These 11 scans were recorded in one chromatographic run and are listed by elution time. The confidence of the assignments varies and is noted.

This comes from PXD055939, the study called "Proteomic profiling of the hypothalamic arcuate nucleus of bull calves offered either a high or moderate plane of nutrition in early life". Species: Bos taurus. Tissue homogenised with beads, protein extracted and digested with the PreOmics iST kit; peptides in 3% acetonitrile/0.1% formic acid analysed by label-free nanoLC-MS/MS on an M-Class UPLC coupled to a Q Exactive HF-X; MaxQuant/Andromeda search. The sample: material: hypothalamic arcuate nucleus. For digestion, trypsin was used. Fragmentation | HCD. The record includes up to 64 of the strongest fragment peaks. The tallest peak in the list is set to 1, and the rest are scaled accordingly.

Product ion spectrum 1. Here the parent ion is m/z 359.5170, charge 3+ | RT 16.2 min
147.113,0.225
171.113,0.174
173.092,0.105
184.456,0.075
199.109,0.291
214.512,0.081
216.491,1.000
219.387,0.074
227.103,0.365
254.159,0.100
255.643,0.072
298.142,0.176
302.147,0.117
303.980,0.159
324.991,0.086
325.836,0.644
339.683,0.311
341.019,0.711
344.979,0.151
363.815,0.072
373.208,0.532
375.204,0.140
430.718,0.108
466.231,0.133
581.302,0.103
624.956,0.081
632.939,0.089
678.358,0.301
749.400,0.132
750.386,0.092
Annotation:
- 147.113: y1
- 373.208: y3
- 581.302: y5
- 678.358: y6
- 339.683: y6^2
- 749.400: y7
- 375.204: y7^2
- 325.836: y9^3
- 199.109: b2
- 430.718: y8-H2O^2
- 171.113: a2
- 298.142: int PEA
- 466.231: int PEAPA
Peptide call: TPEAPAHPEK (very strong)
Modifications: none
Molecular formula: C47H73N13O16
Theoretical neutral mass: 1075.5298 Da
Precursor mass error: -0.6 ppm
Intensity explained: 49%
Backbone bonds with an ion: 7 of 9
Protein's organism: Bos taurus
Observed mass: 1075.529 Da

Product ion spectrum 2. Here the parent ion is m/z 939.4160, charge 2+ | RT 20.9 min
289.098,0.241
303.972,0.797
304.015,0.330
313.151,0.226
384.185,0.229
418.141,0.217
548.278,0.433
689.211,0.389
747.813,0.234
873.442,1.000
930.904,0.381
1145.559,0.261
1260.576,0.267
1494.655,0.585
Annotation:
- 548.278: y5
- 873.442: y8
- 1145.559: y11
- 1260.576: y12
- 289.098: b2
- 418.141: b3
- 313.151: int SQP
Peptide call: C(cam)QEAQN(deam)GSQPEVSASQR isolated at M+1 (moderate) / C(cam)QEAQNGSQPEVSASQR isolated at M+2 (very weak)
The extra dalton could be deamidation or an isotope peak.
Protein's organism: Bos taurus
Observed mass: 1876.817 Da (M+1 peak)

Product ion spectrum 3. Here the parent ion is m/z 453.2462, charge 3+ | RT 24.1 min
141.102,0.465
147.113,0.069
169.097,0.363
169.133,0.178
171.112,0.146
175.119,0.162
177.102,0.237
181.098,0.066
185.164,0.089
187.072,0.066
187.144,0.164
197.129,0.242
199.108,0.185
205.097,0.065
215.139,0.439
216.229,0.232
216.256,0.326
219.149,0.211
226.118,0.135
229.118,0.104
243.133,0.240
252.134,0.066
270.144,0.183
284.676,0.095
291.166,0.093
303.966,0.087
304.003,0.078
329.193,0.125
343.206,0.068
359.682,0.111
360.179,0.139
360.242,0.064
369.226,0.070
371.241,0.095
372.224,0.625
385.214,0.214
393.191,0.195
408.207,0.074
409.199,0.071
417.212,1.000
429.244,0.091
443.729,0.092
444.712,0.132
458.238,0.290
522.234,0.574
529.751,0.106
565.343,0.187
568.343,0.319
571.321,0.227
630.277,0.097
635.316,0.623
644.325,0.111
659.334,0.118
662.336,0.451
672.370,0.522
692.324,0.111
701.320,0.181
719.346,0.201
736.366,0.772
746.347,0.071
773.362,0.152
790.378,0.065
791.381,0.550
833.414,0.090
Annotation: none
Peptide call: none found
Observed mass: 1356.717 Da

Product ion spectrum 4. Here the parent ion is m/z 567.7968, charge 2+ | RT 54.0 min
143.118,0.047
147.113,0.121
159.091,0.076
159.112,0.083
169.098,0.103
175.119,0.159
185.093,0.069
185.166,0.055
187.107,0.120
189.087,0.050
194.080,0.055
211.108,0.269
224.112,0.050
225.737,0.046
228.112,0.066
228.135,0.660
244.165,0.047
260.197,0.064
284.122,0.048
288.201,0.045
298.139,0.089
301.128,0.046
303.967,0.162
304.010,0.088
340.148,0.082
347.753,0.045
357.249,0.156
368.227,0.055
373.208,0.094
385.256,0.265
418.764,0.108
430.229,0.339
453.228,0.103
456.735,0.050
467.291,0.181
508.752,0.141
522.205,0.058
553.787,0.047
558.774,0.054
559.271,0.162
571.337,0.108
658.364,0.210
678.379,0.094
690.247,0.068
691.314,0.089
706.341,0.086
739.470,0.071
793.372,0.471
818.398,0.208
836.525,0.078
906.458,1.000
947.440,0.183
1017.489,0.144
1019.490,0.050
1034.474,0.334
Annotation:
- 147.113: y1
- 373.208: y3
- 430.229: y4
- 559.271: y5
- 706.341: y6
- 793.372: y7
- 906.458: y8
- 228.135: b2
- 1017.489: y9-NH3
- 508.752: y9-H2O^2
- 211.108: b2-NH3
- 284.122: int EGP
Peptide call: VQLSFEGPEK isolated at M+1 (very strong)
Modifications: none
Molecular formula: C51H80N12O17
Theoretical neutral mass: 1132.5764 Da
Intensity explained: 46%
Backbone bonds with an ion: 7 of 9
Protein's organism: Bos taurus
Observed mass: 1133.579 Da (M+1 peak)

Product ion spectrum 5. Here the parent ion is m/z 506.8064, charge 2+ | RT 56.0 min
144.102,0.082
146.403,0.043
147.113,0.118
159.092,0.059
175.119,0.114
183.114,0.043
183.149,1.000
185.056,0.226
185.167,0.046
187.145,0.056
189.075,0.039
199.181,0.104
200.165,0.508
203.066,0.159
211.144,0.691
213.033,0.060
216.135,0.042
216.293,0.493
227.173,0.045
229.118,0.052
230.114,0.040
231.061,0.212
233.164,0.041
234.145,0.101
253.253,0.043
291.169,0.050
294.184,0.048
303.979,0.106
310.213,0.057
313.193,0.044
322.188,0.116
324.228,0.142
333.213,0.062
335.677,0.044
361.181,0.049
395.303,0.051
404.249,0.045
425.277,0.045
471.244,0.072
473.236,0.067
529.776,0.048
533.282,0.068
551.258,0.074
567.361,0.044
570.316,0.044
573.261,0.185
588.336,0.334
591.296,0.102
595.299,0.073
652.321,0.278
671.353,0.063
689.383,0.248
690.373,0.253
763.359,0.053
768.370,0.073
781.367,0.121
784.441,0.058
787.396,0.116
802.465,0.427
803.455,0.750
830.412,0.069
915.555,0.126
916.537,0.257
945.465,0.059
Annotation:
- 147.113: y1
- 234.145: y2
- 291.169: y3
- 404.249: y4
- 588.336: y6
- 689.383: y7
- 802.465: y8
- 915.555: y9
- 211.144: b2
- 324.228: b3
- 425.277: b4
- 216.135: y2-H2O
- 183.149: a2
Peptide call: PLITPSLGSK (very strong)
Modifications: none
Molecular formula: C46H81N11O14
Theoretical neutral mass: 1011.5964 Da
Precursor mass error: +1.8 ppm
Intensity explained: 36%
Backbone bonds with an ion: 8 of 9
Protein's organism: Bos taurus
Observed mass: 1011.598 Da

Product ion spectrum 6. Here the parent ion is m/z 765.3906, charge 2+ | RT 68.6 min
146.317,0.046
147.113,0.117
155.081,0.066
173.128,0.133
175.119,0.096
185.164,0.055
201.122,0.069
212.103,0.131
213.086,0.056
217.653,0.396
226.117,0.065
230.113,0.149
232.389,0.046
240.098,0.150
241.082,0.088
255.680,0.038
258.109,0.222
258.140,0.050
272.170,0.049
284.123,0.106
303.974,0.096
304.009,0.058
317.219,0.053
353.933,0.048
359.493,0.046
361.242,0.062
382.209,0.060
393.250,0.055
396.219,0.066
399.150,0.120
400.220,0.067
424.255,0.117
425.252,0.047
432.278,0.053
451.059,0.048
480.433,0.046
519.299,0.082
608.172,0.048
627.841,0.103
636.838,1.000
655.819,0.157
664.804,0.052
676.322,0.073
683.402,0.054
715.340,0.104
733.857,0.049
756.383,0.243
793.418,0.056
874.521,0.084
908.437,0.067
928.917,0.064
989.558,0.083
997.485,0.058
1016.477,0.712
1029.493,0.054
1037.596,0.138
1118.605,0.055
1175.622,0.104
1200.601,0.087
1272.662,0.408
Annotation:
- 147.113: y1
- 361.242: y3
- 432.278: y4
- 874.521: y8
- 989.558: y9
- 1118.605: y10
- 1175.622: y11
- 1272.662: y12
- 636.838: y12^2
- 258.109: b2
- 627.841: y12-H2O^2
- 240.098: b2-H2O
- 241.082: b2-NH3
- 230.113: a2
- 756.383: precursor-H2O^2
- 155.081: int PG
- 284.123: int EPG
- 399.150: int PGEN(deam)
Peptide call: QEPGEN(deam)SEILATLK (very strong)
Modifications: deamidation on N6
Molecular formula: C65H108N16O26
Theoretical neutral mass: 1528.7621 Da
Precursor mass error: +3.0 ppm
Intensity explained: 45%
Backbone bonds with an ion: 8 of 13
Protein's organism: Bos taurus
Observed mass: 1528.767 Da

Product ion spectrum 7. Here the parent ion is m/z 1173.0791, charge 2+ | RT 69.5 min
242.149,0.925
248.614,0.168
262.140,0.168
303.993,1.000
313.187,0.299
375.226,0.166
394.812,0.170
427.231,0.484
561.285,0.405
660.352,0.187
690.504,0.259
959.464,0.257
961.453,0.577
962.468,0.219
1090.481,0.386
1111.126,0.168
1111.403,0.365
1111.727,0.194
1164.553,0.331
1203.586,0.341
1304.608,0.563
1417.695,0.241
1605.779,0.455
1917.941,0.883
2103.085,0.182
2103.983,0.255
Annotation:
- 262.140: y2
- 375.226: y3
- 561.285: y5
- 660.352: y6
- 961.453: y9
- 1090.481: y10
- 1203.586: y11
- 1304.608: y12
- 1417.695: y13
- 1605.779: y15
- 1917.941: y18
- 959.464: y18^2
- 242.149: b2
- 313.187: b3
- 427.231: b4
Peptide call: IQANPSQSTLTLEGEDVGELDK isolated at M+1 (very strong)
Modifications: none
Molecular formula: C98H162N26O40
Theoretical neutral mass: 2343.1442 Da
Intensity explained: 66%
Backbone bonds with an ion: 13 of 21
Protein's organism: Bos taurus
Observed mass: 2344.144 Da (M+1 peak)

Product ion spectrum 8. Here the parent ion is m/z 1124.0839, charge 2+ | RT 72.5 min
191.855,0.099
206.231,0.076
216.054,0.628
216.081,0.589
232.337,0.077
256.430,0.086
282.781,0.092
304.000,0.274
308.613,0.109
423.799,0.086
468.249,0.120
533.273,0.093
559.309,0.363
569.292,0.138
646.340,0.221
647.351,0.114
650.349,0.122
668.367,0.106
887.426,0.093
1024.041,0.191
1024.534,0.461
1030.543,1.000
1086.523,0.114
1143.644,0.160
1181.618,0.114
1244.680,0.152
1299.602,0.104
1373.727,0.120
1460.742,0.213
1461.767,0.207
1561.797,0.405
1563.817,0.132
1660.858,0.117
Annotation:
- 559.309: y5
- 646.340: y6
- 1030.543: y10
- 1143.644: y11
- 1244.680: y12
- 1373.727: y13
- 1460.742: y14
- 1561.797: y15
- 1660.858: y16
- 1024.041: y20^2
- 468.249: b5-H2O
- 569.292: b6-H2O
- 668.367: b7-H2O
- 1086.523: b11-H2O
- 1024.534: y20^2 M+1
Peptide call: SLPSTTVTSETLPSSLSPSVEK (strong)
Modifications: none
Molecular formula: C96H163N23O38
Theoretical neutral mass: 2246.1529 Da
Precursor mass error: +0.1 ppm
Intensity explained: 56%
Backbone bonds with an ion: 10 of 21
Protein's organism: Bos taurus
Observed mass: 2246.153 Da

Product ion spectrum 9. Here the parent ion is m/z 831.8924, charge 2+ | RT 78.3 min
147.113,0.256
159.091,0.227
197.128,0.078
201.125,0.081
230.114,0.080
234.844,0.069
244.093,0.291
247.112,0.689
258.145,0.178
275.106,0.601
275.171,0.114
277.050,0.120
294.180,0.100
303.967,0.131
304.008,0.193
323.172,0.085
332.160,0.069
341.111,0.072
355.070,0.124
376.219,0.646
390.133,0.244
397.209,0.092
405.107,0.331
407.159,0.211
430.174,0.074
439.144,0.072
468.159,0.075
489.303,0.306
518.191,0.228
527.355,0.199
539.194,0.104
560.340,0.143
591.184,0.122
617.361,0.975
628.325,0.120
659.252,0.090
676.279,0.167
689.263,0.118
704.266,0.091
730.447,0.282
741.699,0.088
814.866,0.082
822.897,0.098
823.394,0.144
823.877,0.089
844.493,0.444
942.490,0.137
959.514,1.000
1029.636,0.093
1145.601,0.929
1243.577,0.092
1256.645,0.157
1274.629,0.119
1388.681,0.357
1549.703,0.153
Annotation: none
Peptide call: unknown
Observed mass: 1661.770 Da

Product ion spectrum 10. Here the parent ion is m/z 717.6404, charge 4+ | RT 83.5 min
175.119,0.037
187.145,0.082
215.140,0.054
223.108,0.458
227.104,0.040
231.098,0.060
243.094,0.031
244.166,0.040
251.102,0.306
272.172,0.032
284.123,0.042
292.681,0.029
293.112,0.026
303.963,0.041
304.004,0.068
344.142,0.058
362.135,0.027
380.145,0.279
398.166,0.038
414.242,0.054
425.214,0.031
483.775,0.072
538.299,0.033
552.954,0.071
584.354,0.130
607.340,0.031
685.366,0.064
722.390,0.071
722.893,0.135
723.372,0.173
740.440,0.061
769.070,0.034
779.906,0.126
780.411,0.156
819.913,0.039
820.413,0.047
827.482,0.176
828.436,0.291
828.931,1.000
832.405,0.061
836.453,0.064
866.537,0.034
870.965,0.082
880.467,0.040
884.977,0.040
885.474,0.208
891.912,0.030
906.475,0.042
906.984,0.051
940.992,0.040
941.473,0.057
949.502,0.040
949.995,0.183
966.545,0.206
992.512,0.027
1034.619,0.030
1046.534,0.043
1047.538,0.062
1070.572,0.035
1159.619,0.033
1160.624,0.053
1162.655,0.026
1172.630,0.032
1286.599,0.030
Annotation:
- 175.119: y1
- 584.354: y5
- 292.681: y5^2
- 740.440: y7
- 966.545: y9
- 483.775: y9^2
- 880.467: y26^3
- 1159.619: b11
- 723.372: b14^2
- 779.906: b15^2
- 836.453: b16^2
- 949.502: y9-NH3
- 870.965: b17-H2O^2
- 906.475: b18-H2O^2
- 906.984: b18-NH3^2
- 780.411: b15^2 M+1
- 1160.624: b11 M+1
Peptide call: NLTHFGVVHGPSAQLLSAAPEGVPLAQR isolated at M+1 (strong)
Modifications: none
Molecular formula: C128H204N38O37
Theoretical neutral mass: 2865.5250 Da
Intensity explained: 23%
Backbone bonds with an ion: 9 of 27
Protein's organism: Bos taurus
Observed mass: 2866.532 Da (M+1 peak)

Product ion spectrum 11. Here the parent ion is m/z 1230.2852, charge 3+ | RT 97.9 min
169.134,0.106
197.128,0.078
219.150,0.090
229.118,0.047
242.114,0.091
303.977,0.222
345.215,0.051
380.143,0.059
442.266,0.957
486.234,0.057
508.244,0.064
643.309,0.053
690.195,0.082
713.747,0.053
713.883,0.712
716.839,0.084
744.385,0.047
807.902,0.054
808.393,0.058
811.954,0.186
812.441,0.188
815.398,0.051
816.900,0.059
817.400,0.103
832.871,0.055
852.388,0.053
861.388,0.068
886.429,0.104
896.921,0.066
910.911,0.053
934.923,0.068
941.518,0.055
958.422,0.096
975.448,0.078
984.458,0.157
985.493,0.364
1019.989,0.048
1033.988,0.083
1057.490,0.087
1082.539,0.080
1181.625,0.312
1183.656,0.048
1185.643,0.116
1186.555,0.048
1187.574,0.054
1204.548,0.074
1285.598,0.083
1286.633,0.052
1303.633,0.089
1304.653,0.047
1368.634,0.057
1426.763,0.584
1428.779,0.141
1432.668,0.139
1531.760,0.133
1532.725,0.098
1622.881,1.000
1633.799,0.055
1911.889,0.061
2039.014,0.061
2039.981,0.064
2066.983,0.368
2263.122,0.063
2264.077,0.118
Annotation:
- 345.215: y3
- 442.266: y4
- 941.518: y9
- 1185.643: y11
- 1426.763: y14
- 713.883: y14^2
- 1622.881: y16
- 811.954: y16^2
- 815.398: b7
- 1204.548: b10
- 1303.633: b11
- 1432.668: b12
- 716.839: b12^2
- 1531.760: b13
- 816.900: b14^2
- 984.458: b17^2
- 2066.983: b18
- 1033.988: b18^2
- 2263.122: b20
- 2039.014: y20-H2O
- 1057.490: b9-H2O
- 1186.555: b10-H2O
- 1285.598: b11-H2O
- 643.309: b11-H2O^2
- 807.902: b14-H2O^2
- 808.393: b14-NH3^2
- 975.448: b17-H2O^2
- 219.150: a2
- 169.134: int VP-CO
- 197.128: int VP
- 229.118: int EV
- 242.114: int PGS
- 380.143: int TYD
- 486.234: int PGSPF
- 817.400: b14^2 M+1
Peptide call: FVPREEGPYEVEVTYDGVPVPGSPFSLEAVPPTK (strong)
Modifications: none
Molecular formula: C171H254N38O53
Theoretical neutral mass: 3687.8348 Da
Precursor mass error: -0.3 ppm
Intensity explained: 68%
Backbone bonds with an ion: 13 of 33
Protein's organism: Bos taurus
Observed mass: 3687.834 Da